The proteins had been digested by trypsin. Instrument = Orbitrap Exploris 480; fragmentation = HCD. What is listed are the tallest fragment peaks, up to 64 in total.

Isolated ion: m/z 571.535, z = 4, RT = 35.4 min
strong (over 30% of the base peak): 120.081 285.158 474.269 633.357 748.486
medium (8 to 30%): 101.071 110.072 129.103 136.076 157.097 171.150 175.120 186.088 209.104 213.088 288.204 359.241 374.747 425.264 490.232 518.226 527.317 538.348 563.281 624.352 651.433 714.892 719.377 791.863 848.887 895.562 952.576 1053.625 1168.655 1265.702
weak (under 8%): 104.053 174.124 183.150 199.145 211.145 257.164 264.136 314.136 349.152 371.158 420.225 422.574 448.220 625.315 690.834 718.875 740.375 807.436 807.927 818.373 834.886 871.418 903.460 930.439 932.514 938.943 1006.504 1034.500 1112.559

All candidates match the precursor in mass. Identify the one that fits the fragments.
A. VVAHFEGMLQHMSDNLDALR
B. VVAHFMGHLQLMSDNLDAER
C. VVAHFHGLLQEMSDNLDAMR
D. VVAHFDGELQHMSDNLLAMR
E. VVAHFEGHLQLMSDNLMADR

Candidate A. Totals of matched b and y ions: 15 for A, 4 for B, 3 for C, 3 for D and 4 for E.

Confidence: 99%
Fragment ions: 101.071: imm Q; 104.053: imm M; 110.072: imm H; 120.081: imm F; 171.150: a2; 175.120: y1; 199.145: b2; 288.204: y2; 359.241: y3; 474.269: y4; 625.315: b11++; 690.834: b12++; 740.375: b7; 791.863: b14++; 848.887: b15++; 871.418: b8; 903.460: y8; 938.943: y16++; 1034.500: y9; 1112.559: b10
Likely interfering peptide: VGQYPDTGFPLLHLR [z=3] - 157.097: b2; 285.158: b3; 425.264: y3; 448.220: b4; 538.348: y4; 651.433: y5; 748.486: y6; 818.373: b8; 952.576: y8; 1053.625: y9; 1168.655: y10; 1265.702: y11